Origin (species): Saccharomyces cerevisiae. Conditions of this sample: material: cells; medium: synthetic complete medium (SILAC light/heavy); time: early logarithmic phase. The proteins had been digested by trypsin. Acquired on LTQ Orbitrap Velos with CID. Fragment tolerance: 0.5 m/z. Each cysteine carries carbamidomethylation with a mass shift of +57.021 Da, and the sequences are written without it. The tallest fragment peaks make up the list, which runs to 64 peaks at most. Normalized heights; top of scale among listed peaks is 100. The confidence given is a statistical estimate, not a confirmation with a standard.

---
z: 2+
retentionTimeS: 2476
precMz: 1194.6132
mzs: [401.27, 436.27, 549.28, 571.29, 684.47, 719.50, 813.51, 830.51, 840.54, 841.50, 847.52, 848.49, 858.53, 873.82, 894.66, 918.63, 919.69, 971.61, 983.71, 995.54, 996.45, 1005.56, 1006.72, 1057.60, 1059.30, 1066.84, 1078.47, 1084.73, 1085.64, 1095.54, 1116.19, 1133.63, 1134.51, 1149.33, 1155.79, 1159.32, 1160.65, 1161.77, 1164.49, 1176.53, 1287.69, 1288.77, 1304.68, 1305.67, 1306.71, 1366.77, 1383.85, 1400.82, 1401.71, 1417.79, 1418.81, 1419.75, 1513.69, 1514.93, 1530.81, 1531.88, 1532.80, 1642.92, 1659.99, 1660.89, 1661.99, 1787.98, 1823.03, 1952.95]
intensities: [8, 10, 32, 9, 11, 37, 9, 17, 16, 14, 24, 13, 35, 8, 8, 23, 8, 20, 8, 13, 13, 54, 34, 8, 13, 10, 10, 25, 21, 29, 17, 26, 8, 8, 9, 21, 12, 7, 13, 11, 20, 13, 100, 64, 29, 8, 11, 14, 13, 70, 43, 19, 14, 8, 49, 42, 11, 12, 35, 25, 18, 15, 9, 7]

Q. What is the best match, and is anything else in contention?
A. SALEAEKELLNGQSAQGIITCR
Confidence: 99%
Also possible: none close

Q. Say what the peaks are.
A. 401.27 = b4, 436.27 = y3, 549.28 = y4, 719.50 = y6, 840.54 = b8-H2O, 847.52 = y7, 848.49 = y7 iso1, 858.53 = b8, 894.66 = y16++, 918.63 = y8, 919.69 = y8 iso1, 971.61 = b9, 1005.56 = y9, 1006.72 = y9 iso1, 1059.30 = y19++, 1084.73 = b10, 1085.64 = b10 iso1, 1133.63 = y10, 1134.51 = y10 iso1, 1287.69 = y12-NH3, 1288.77 = y12-NH3 iso1, 1304.68 = y12, 1305.67 = y12 iso1, 1366.77 = b13-NH3, 1383.85 = b13, 1400.82 = y13-NH3, 1401.71 = y13-NH3 iso1, 1417.79 = y13, 1418.81 = y13 iso1, 1530.81 = y14, 1531.88 = y14 iso1, 1642.92 = y15-NH3, 1659.99 = y15, 1660.89 = y15 iso1, 1787.98 = y16, 1823.03 = b18-NH3, 1952.95 = b19

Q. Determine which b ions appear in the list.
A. b4, b8, b9, b10, b13 and b19.

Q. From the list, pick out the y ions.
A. y3, y4, y6, y7, y8, y9, y10, y12, y13, y14, y15, y16 and y19.

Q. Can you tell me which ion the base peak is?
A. Peak m/z 1304.68 -> y12: the last 12 residues (NGQSAQGIITCR), charge 1+.

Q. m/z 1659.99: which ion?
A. mz=1659.99; ion=y15; description=the last 15 residues (ELLNGQSAQGIITCR), charge 1+